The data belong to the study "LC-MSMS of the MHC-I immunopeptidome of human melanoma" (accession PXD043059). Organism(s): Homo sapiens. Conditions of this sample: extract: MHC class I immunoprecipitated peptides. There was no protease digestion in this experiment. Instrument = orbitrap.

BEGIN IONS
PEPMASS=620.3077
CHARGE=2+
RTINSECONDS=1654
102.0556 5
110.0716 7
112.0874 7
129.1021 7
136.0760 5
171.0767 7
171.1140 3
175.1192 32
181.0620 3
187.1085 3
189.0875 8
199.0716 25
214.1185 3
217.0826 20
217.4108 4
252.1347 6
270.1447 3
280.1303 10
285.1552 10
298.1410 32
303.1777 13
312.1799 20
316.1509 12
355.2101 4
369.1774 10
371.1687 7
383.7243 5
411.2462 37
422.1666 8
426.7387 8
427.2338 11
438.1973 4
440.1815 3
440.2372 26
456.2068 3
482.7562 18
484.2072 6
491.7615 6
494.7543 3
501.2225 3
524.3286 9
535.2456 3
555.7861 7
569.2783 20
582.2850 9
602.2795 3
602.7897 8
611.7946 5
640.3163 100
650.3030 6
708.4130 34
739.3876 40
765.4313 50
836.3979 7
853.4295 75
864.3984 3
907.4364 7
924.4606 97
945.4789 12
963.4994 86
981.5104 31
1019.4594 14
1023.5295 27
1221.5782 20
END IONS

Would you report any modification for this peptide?
No, none to report.

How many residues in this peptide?
11 amino acid residues.

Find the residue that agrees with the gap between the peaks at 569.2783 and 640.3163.
They sit 71.0380 apart, and that matches alanine (A) (residue mass 71.0371).

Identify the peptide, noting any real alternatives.
1. ESVANVAEHQR, confident, 99%

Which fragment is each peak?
{"102.0556": "a1", "110.0716": "immonium H", "112.0874": "immonium R-NH3", "171.1140": "int(VA)", "175.1192": "y1", "187.1085": "int(SV)", "189.0875": "a2", "199.0716": "b2-H2O", "214.1185": "int(NV)", "217.0826": "b2", "285.1552": "int(VAN)", "298.1410": "b3-H2O", "303.1777": "y2", "316.1509": "b3", "369.1774": "b4-H2O", "440.2372": "y3", "484.2072": "b5-NH3", "555.7861": "y10++", "569.2783": "y4", "582.2850": "b6-H2O", "611.7946": "precursor-NH3++", "640.3163": "y5", "739.3876": "y6", "836.3979": "y7-NH3", "853.4295": "y7", "907.4364": "y8-NH3", "924.4606": "y8", "1023.5295": "y9"}

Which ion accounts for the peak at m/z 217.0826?
Ion b2 is the peak at m/z 217.0826: the first 2 residues (ES), charge 1+.

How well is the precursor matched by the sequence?
Since the calculated m/z is 620.3075, the error works out to +0.4 ppm.

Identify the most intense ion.
m/z 640.3163: y5, the last 5 residues (AEHQR), charge 1+.

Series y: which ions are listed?
y1, y2, y3, y4, y5, y6, y7, y8, y9 and y10.